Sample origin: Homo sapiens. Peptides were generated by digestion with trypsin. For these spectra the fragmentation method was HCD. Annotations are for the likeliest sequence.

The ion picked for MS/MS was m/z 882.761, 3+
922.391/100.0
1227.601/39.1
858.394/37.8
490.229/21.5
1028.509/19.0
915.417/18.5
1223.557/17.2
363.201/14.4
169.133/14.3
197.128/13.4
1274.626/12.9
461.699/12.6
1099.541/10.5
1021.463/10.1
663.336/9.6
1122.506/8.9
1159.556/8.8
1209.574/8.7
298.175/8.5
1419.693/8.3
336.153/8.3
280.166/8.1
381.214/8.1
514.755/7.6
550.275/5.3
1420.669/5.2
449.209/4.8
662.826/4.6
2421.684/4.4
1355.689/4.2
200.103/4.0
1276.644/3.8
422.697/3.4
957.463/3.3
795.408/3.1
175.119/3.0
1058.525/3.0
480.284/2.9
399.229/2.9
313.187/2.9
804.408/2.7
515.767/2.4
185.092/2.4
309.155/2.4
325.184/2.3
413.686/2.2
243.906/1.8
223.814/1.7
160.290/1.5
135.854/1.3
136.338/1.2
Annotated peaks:
ion	m/z
int. PV-28	169.133
y1	175.119
int. PS	185.092
int. PV	197.128
int. AQ	200.103
int. PVT-18	280.166
int. PVT	298.175
int. LAQ	313.187
int. QPV	325.184
y8(2+)	461.699
y8-64	858.394
b9	915.417
y8	922.391
y9-64	957.463
y9	1021.463
b10	1028.509
b11	1099.541
y10	1122.506
y11-64	1159.556
y11	1223.557
b12	1227.601
y13-64	1355.689
Proposed sequence: TPPPSYNSALAQPVTTVPSM[+15.9949]GETER (very likely)
Modifications: oxidation on M20
Chemical formula: C113H180N30O41S
Theoretical neutral mass: 2645.2643 Da
Backbone bonds with an ion: 9 of 24
From protein: UV radiation resistance-associated gene protein (UVRAG, Q9P2Y5)
Protein positions: 518-542
Residues the ladder does not order: T1-A9, P13-V14, P18-E24